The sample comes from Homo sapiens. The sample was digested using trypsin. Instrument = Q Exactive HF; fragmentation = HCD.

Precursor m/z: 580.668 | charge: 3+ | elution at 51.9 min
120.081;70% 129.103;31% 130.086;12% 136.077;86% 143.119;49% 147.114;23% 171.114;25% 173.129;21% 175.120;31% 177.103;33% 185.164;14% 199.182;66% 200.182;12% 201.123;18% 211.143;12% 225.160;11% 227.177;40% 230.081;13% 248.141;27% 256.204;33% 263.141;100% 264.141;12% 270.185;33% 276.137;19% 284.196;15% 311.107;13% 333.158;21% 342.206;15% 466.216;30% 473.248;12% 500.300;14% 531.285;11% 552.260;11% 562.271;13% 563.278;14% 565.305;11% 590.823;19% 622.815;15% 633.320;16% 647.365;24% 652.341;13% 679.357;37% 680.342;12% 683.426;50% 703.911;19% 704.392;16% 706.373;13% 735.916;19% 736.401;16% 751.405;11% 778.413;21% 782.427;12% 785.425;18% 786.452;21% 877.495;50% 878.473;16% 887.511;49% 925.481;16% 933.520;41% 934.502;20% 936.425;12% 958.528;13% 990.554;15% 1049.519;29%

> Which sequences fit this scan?
LGVLIDLAH[Carbamidomethyl]VSVATM[Oxidation]K
Match confidence: good

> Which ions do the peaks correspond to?
a2	143.119
y12++	679.357
b3	270.185
y1-H2O	129.103
b2	171.114
y12-CH4SO++	647.365
y1	147.114
y2-H2O	276.137
y11-CH4SO++	590.823
y13++	735.916
y13-CH4SO++	703.911
y14++	785.425
y11++	622.815
y6	652.341
y8++	473.248
y1-NH3	130.086
y5	565.305
y7	751.405

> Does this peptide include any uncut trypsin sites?
None present.

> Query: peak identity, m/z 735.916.
The signal at m/z 735.916 is annotated y13++: the last 13 residues (LIDLAHVSVATMK), charge 2+.